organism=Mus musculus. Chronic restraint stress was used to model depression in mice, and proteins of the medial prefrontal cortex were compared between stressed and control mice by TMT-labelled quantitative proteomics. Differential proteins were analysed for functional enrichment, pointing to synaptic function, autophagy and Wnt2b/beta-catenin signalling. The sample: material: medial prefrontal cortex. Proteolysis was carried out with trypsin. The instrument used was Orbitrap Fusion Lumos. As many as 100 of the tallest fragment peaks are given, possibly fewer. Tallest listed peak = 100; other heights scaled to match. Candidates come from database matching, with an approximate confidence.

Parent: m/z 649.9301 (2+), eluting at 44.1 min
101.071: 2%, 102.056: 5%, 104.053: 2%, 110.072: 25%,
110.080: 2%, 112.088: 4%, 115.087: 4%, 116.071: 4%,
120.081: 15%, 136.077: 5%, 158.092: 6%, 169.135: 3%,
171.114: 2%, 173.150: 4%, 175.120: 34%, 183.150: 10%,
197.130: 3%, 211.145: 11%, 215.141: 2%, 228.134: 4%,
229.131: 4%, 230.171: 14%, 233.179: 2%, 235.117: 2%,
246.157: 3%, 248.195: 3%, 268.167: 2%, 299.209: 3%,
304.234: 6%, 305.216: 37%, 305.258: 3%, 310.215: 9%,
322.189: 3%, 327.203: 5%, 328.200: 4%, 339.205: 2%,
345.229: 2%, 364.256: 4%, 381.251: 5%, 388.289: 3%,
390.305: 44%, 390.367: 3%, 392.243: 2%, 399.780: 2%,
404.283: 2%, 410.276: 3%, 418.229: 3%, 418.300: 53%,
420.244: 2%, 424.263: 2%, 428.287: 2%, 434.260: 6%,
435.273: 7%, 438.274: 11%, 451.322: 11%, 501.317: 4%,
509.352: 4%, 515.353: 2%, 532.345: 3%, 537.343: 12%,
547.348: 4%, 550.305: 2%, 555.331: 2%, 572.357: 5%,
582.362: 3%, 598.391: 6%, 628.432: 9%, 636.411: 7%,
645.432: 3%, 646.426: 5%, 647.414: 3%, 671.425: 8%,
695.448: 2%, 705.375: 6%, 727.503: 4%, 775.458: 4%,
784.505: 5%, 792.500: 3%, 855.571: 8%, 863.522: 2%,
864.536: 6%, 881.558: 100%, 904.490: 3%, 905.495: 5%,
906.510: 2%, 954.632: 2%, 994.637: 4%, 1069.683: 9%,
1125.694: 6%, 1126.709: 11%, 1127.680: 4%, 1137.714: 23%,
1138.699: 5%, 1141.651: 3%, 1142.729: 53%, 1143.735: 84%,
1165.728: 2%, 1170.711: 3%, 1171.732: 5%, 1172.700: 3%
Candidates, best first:
* (tmtpro)-IPIVAGVVAR	0.99
Formula: C54[13C]7H108N14[15N]2O14; Precursor error: +3.8 ppm; Explained intensity: 46%; Cleavages seen: 9 of 9; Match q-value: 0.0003; From protein: Mitochondrial glutathione transporter SLC25A40 (Slc25a40, Q8BGP6); Protein's organism: Mus musculus; Residues whose order the peaks leave open: none
Assigned peaks: y9 881.56 | b1 418.30 | a1 390.31 | intact tag 305.22 | y1 175.12 | int. PIVAGV 537.34 | int. PIVAG 438.27 | int. PIV 310.22 | b3 628.43 | b6 855.57 | y7 671.43 | y1-NH3 158.09 | y9-NH3 864.54 | int. PIVA 381.25 | int. VAGV 327.20 | y6 572.36 | y8 784.51 | imm R-NH3 112.09 | y5 501.32 | y3-NH3 328.20 | y2-NH3 229.13 | int. VAG 228.13 | b4 727.50 | y2 246.16 | b7 954.63 | y6-NH3 555.33 | b2 515.35 | y3 345.23